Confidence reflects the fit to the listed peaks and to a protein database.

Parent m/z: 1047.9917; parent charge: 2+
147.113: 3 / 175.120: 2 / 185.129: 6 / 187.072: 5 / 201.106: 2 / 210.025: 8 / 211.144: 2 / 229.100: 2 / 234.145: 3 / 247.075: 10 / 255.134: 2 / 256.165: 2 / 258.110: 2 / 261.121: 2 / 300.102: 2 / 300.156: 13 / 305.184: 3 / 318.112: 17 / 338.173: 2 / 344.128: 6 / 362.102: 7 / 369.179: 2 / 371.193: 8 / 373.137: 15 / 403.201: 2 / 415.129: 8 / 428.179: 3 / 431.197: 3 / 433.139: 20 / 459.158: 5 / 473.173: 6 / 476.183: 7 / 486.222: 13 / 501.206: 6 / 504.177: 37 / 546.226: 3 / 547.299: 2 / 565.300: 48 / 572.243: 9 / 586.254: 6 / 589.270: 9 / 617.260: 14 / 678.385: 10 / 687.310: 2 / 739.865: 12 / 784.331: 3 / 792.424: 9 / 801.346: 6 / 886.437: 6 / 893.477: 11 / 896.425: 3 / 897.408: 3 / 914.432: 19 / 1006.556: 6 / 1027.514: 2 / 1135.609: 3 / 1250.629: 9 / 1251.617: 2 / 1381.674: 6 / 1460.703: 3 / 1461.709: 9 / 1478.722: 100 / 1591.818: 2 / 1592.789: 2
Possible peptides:
  ADMDALPMDELTNLPYASK [firm, 99%]
Formula: C90H143N21O32S2
Calculated mass: 2093.9649 Da
Error: +1.9 ppm
Matched intensity: 75%
Cleavages seen: 16 of 18
Order taken from the database: A1-D2, P15-Y16
Annotated peaks: 147.113 y1 | 185.129 int(AL) | 187.072 b2 | 201.106 int(PM-CO) | 211.144 int(LP) | 229.100 int(PM) | 234.145 y2 | 247.075 int(DM) | 300.102 b3-H2O | 300.156 int(DAL) | 305.184 y3 | 318.112 b3 | 344.128 int(PMD) | 362.102 int(DMD) | 415.129 b4-H2O | 431.197 int(MDAL) | 433.139 b4 | 473.173 int(PMDE) | 476.183 a5 | 504.177 b5 | 565.300 y5 | 586.254 int(PMDEL) | 589.270 a6 | 617.260 b6 | 678.385 y6 | 739.865 y13^2+ | 792.424 y7 | 893.477 y8 | 1006.556 y9 | 1135.609 y10 | 1250.629 y11 | 1381.674 y12 | 1460.703 y13-H2O | 1461.709 y13-NH3 | 1478.722 y13 | 1591.818 y14

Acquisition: Digest: trypsin. These spectra were measured on Q Exactive.